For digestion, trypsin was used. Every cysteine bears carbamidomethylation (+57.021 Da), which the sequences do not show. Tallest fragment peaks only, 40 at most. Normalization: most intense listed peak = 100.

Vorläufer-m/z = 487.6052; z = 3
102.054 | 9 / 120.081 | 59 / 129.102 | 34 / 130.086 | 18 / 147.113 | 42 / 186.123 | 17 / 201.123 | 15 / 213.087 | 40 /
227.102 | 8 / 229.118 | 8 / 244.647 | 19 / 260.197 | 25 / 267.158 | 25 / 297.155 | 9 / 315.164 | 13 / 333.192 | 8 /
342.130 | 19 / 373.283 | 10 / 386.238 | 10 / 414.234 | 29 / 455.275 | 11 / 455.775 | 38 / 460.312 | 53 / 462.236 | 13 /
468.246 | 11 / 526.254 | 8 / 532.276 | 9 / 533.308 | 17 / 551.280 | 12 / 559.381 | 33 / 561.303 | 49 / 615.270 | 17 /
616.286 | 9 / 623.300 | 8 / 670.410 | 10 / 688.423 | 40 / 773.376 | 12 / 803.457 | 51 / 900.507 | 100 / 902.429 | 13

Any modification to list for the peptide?
No.

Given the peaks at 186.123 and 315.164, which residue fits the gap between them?
That is a gap of 129.041, so it matches glutamate (E) (residue mass 129.043).

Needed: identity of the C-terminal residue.
Lysine, symbol K.

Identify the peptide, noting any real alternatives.
- GKEVFPDEVSLIK (firm)

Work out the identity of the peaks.
900.51 is y8, 120.08 is imm(F), 460.31 is y4, 803.46 is y7, 561.30 is b5, 147.11 is y1, 213.09 is int PD, 688.42 is y6, 129.10 is y1-H2O, 559.38 is y5, 414.23 is b4, 260.20 is y2, 342.13 is int PDE, 130.09 is y1-NH3, 186.12 is b2, 533.31 is a5, 201.12 is int SL, 315.16 is b3, 902.43 is b8, 773.38 is b7, 386.24 is a4, 373.28 is y3, 670.41 is y6-H2O, 297.16 is b3-H2O, 102.05 is imm(E), 229.12 is int EV

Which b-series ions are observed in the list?
b2, b3, b4, b5, b7 and b8.

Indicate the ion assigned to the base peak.
m/z 900.507 is due to y8, that is, the last 8 residues (PDEVSLIK), charge 1+.

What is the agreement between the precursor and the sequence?
Calc. m/z 487.6047, error +1.0 ppm.

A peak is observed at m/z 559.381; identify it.
Ion y5 is the peak at m/z 559.381: the last 5 residues (VSLIK), charge 1+.